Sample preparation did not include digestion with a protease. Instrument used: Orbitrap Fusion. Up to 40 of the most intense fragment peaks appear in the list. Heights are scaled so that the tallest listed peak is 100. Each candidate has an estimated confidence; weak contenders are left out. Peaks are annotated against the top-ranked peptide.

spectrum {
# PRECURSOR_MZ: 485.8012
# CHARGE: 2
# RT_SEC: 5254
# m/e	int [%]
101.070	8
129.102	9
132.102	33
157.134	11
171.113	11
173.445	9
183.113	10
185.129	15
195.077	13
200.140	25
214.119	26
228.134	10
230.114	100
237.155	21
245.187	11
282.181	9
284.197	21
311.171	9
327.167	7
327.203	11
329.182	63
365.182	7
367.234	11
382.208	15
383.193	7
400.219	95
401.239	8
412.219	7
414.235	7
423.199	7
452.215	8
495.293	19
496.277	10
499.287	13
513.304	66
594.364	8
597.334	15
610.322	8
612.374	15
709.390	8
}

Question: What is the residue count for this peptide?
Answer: The peptide has 9 residues.

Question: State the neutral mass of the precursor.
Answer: 969.588 Da, the result of (m/z minus 1.00728) times 2.

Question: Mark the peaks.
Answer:
* 101.070 = imm. Q
* 132.102 = y1
* 157.134 = int(AI-CO)
* 171.113 = int(VA)
* 185.129 = int(AI)
* 200.140 = int(QV-CO)
* 214.119 = int(VN)
* 228.134 = int(QV)
* 230.114 = b2
* 245.187 = y2
* 284.197 = int(VAI)
* 311.171 = b3-H2O
* 327.203 = int(IVN)
* 329.182 = b3
* 382.208 = b4-H2O
* 383.193 = b4-NH3
* 400.219 = b4
* 495.293 = b5-H2O
* 496.277 = b5-NH3
* 513.304 = b5
* 594.364 = b6-H2O
* 612.374 = b6
* 709.390 = b7-NH3

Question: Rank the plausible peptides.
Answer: TQVAIVNIL
Estimated confidence: 98%
Runners-up: none in contention

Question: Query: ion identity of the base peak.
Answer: It is b2 at m/z 230.114: the first 2 residues (TQ), charge 1+.

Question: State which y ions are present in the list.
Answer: y1 and y2.

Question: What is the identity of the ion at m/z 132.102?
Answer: m/z 132.102 corresponds to y1, i.e. the last residue (L), charge 1+.

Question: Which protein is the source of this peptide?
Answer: Solute carrier family 35 member F5 (SLC35F5, Q8WV83), residues 265 to 273.